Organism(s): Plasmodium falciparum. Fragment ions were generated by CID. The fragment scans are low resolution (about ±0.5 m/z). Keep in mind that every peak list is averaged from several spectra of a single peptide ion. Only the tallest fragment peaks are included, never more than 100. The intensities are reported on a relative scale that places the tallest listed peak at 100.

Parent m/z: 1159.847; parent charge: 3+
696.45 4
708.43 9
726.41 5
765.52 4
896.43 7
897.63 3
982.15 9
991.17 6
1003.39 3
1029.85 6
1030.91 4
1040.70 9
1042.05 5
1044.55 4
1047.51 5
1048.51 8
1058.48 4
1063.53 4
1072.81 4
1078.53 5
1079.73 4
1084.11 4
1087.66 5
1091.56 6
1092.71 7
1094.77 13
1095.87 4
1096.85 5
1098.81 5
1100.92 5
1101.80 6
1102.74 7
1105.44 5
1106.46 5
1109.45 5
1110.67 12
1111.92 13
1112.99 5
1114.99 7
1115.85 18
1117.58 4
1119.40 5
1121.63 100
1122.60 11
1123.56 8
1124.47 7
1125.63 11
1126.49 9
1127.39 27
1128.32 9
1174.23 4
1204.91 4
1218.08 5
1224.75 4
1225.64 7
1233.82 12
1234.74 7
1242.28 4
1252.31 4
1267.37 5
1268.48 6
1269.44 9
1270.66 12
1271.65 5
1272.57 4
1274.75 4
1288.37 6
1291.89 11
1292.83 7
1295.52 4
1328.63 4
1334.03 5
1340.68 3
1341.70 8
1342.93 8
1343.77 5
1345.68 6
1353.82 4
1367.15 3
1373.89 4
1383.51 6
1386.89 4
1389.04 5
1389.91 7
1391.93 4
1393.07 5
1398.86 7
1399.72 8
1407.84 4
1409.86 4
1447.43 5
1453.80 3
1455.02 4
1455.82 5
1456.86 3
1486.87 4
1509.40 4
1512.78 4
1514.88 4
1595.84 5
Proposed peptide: LPNEIETVNEEMPVEDETLTEQIS[+79.9663]SEHER
Confidence in the match: 0.45
Could also be: LPNEIETVNEEMPVEDETLTEQISS[+79.9663]EHER [0.45]; LPNEIETVNEEMPVEDETLT[+79.9663]EQISSEHER [0.05]
Peak labels for the leading candidate:
b6+ 696.45
y6-H3PO4+ 726.41
b8+ 896.43
b8+ isotope 897.63
y8-NH3+ 1048.51
precursor-H3PO4+++ 1127.39
y21++ or y22-H3PO4++ 1291.89
y10+ 1295.52
y23-H3PO4++ 1342.93
b12+ 1399.72
b14+ 1595.84